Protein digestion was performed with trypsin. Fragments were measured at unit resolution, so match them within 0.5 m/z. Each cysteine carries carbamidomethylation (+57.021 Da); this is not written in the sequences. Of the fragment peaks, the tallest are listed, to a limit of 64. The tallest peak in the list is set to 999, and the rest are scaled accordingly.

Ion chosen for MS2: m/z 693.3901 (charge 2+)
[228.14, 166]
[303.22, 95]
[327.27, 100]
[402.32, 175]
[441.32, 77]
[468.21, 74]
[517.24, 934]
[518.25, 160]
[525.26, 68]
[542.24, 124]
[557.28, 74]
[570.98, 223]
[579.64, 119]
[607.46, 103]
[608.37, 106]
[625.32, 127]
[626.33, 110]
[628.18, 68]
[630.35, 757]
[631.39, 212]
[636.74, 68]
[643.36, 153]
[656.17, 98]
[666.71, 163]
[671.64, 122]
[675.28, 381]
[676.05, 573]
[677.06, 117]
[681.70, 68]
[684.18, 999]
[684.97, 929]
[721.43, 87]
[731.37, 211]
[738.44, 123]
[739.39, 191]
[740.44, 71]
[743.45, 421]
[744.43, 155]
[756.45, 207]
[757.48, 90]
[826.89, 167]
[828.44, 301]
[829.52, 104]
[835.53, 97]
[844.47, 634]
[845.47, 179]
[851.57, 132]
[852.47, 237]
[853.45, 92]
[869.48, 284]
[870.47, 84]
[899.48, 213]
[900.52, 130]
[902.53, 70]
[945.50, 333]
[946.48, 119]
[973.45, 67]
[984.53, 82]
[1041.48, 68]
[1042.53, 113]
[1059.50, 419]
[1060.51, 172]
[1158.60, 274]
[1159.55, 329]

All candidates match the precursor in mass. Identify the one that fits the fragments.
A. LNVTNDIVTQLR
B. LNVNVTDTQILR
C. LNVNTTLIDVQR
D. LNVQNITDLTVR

Answer: C
A count of matched b and y ions gives 10 for A, 10 for B, 19 for C and 6 for D.

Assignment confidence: 99%
Matched peaks:
  303.22 y2
  402.32 y3
  517.24 y4
  630.35 y5
  743.45 y6
  844.47 y7
  945.50 y8
  1059.50 y9
  1158.60 y10
  636.74 y11^2
  228.14 b2
  327.27 b3
  441.32 b4
  542.24 b5
  643.36 b6
  756.45 b7
  869.48 b8
  984.53 b9
  1041.48 y9-H2O
  1042.53 y9-NH3
  525.26 b5-NH3
  625.32 b6-H2O
  738.44 b7-H2O
  739.39 b7-NH3
  851.57 b8-H2O
  852.47 b8-NH3
  684.18 precursor-H2O^2
  518.25 y4 isotope
  631.39 y5 isotope
  740.44 b7-NH3 isotope
  744.43 y6 isotope
  757.48 b7 isotope
  845.47 y7 isotope
  853.45 b8-NH3 isotope
  870.47 b8 isotope
  946.48 y8 isotope
  1060.51 y9 isotope